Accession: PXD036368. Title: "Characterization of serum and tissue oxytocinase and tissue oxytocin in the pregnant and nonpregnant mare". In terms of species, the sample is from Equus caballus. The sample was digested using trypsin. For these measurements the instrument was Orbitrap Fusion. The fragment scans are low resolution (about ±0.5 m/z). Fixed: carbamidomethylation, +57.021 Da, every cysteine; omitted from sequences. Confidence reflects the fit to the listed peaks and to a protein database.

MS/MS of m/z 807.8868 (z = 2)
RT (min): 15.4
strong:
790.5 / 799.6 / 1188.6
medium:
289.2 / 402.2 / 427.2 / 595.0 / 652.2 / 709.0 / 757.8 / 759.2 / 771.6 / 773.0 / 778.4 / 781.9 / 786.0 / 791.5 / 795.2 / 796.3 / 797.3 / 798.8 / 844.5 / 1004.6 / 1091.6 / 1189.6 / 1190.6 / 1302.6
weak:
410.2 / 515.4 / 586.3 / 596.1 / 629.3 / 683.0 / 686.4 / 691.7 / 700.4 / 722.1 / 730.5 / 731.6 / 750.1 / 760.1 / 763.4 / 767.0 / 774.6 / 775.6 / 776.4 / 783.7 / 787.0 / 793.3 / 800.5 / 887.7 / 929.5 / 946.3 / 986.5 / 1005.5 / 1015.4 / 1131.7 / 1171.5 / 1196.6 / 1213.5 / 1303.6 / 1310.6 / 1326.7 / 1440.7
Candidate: TPNNPSCNTNLINR (high, 99%)
Modifications: only the fixed ones; Calculated mass: 1613.7580 Da; Share of listed intensity explained: 48%; Protein: Calcium voltage-gated channel auxiliary subunit alpha2delta 1 (CACNA2D1, A0A3Q2H0H3); Protein positions: 691-704; Organism: Equus caballus; Measured neutral mass: 1613.759 Da; Stretches of unproven order: none
Labelled peaks:
289.2 y2
402.2 y3
410.2 b4-NH3
427.2 b4
515.4 y4
595.0 y10++
629.3 y5
709.0 y12++
730.5 y6
757.8 y13++
798.8 precursor-H2O++
844.5 y7
1004.6 y8
1005.5 y8 isotope
1091.6 y9
1171.5 y10-NH3
1188.6 y10
1189.6 y10 isotope
1196.6 b11-NH3
1213.5 b11
1302.6 y11
1303.6 y11 isotope
1326.7 b12
1440.7 b13